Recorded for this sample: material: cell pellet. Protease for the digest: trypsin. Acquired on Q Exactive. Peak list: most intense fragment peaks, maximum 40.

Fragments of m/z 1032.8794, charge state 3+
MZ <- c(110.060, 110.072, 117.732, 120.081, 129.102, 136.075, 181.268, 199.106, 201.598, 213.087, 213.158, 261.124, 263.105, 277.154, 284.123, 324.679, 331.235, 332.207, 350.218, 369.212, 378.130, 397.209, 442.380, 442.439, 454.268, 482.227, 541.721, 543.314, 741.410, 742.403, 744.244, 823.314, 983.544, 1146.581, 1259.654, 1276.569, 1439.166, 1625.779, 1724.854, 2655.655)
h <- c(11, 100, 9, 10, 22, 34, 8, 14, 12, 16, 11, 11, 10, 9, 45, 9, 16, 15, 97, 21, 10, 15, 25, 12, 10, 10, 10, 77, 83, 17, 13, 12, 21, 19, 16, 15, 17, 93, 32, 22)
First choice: VIHPDLKPYANDFDVILYLEPTPDAIK
Certainty: probable, 90%
Formula: C146H222N32O42
Calculated mass: 3095.6219 Da
Precursor error: -1.8 ppm
Matched intensity: 76%
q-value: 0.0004
Order taken from the database: V1-I2, P4-D14, I16-Y18, L19-E20, P21-T22, P23-D24, A25-K27
Annotated peaks: [(110.072, "imm H"), (120.081, "imm F"), (129.102, "y1-18"), (136.075, "imm Y"), (199.106, "int. PT"), (213.087, "int. PD"), (213.158, "b2"), (261.124, "int. PY"), (277.154, "int. LY"), (284.123, "int. PDA"), (331.235, "y3"), (332.207, "b3-18"), (350.218, "b3"), (378.130, "int. DFD"), (397.209, "int. PDAI"), (454.268, "int. PDLK"), (482.227, "int. PTPDA"), (543.314, "y5"), (741.410, "y7"), (983.544, "y9"), (1259.654, "y22-17^2"), (1625.779, "b14"), (1724.854, "b15")]